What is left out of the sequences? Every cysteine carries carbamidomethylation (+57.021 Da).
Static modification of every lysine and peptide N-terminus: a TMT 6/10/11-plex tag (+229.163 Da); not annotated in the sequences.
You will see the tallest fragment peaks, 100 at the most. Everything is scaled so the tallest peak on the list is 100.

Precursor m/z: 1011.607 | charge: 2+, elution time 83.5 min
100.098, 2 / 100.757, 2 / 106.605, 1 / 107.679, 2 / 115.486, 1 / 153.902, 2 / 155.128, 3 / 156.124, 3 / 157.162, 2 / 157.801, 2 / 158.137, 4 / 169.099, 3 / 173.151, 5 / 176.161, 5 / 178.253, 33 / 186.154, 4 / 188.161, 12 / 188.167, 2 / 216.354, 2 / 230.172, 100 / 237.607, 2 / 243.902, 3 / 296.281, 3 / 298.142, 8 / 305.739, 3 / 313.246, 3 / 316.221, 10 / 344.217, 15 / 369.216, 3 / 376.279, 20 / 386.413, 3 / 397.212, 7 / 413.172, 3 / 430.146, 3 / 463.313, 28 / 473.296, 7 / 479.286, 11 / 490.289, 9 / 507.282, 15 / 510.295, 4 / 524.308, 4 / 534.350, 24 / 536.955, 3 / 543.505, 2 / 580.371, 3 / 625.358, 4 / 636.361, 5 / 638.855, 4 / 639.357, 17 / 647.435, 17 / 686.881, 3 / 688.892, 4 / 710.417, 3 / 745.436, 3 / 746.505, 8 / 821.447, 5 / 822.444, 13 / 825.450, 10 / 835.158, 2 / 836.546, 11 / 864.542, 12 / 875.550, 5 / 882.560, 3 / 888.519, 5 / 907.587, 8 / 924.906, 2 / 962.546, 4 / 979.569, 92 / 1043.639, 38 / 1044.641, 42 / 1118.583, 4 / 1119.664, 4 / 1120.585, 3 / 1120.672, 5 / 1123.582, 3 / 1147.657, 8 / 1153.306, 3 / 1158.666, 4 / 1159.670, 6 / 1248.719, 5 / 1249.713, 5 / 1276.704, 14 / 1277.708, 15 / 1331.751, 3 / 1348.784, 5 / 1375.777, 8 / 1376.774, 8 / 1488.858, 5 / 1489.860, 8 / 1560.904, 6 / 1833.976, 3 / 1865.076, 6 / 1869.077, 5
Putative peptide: NYKDPAQ[+0.9840]VLASK - 99%
Mods: deamidation on Q7 | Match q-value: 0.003 | From protein: Uncharacterized protein (Dhaf_3720, B8FRH6) | Species: Desulfitobacterium hafniense | Observed mass: 2021.199 Da | Residues the ladder does not order: P5-A6
Fragment ions:
ion	m/z
y_1	376.279
y_2	463.313
y_3	534.350
y_4	647.435
y_5	746.505
y_6	875.550
y_8	1043.639
y_9	1158.666
b_1	344.217
b_2	507.282
b_3	864.542
b_4	979.569
b_6	1147.657
b_7	1276.704
b_7(2+)	638.855
b_8	1375.777
b_9	1488.858
b_4-17	962.546
a_1	316.221
a_2	479.286
a_3	836.546
a_6	1119.664
int PA	169.099
int PAQ[+0.9840]	298.142
int PAQ[+0.9840]V	397.212
int DPAQ[+0.9840]	413.172
int KD	473.296
int PAQ[+0.9840]VL	510.295
int YKD	636.361
intact tag	230.172
y_8+i	1044.641
a_6+i	1120.672
b_7+i	1277.708
b_8+i	1376.774
b_9+i	1489.860

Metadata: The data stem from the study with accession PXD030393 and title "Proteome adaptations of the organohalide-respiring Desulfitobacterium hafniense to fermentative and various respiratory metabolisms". The sample material stems from Desulfitobacterium hafniense DCB-2. Conditions of this sample: strain: DCB-2; material: cells; extract: OFF-Gel peptide fraction; fraction: 07. Proteins were cut into peptides with trypsin. The measurements used Orbitrap Fusion Lumos as the mass spectrometer and HCD for fragmentation.